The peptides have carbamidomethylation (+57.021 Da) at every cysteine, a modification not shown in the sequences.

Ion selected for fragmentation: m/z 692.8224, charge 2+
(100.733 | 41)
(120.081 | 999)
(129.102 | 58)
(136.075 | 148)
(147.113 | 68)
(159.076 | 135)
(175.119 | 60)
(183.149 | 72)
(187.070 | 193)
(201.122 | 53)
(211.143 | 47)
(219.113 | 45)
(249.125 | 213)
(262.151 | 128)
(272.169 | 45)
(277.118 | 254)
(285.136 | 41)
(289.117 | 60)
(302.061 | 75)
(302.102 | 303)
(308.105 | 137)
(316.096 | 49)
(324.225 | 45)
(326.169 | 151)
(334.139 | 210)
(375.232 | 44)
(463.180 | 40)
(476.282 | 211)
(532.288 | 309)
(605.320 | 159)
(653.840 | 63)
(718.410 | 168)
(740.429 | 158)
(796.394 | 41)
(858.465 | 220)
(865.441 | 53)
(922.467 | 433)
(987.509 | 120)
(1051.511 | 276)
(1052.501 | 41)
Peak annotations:
175.119,y1
262.151,y2
375.232,y3
476.282,y4
605.320,y5
718.410,y6
865.441,y7
922.467,y8
1051.511,y9
187.070,b2
334.139,b3
463.180,b4
858.465,y8-CH4SO
987.509,y9-CH4SO
159.076,a2
201.122,internal LS
219.113,internal AF
249.125,internal FE-CO
277.118,internal FE
120.081,F immonium
ID: DAFEGM(ox)LETLSR
Probability correct: 0.99
Formula: C58H93N15O22S
Error: -2.7 ppm
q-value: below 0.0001
Order taken from the database: D1-A2

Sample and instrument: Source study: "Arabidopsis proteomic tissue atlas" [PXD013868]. This one is from Arabidopsis thaliana. Sample details: strain: Columbia-0; genotype: wild type. Digest: trypsin. Mass spectrometer: Q Exactive HF. Fragmentation method: HCD.